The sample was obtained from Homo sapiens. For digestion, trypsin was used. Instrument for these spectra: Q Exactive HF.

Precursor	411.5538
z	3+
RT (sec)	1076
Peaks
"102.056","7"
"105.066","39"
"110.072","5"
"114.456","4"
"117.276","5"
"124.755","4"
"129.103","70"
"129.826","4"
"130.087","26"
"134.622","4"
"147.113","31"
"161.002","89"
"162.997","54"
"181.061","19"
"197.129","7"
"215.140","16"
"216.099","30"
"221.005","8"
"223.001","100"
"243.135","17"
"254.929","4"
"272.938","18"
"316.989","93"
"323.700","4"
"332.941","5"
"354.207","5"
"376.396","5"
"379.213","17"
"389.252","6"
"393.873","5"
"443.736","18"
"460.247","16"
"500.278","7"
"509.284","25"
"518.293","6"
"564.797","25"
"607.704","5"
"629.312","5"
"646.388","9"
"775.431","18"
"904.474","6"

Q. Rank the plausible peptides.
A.
#1 SQLEEKENKK | confident, 99%

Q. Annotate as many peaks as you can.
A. 129.10 [y1-H2O]; 147.11 [y1]; 216.10 [b2]; 130.09 [y1-NH3]; 564.80 [y9-NH3++]; 509.28 [y8++]; 775.43 [y6]; 443.74 [y7-H2O++]; 379.21 [y6-H2O++]; 646.39 [y5]; 500.28 [y4-H2O]; 102.06 [imm. E]; 518.29 [y4]; 904.47 [y7]; 389.25 [y3]; 323.70 [y5++]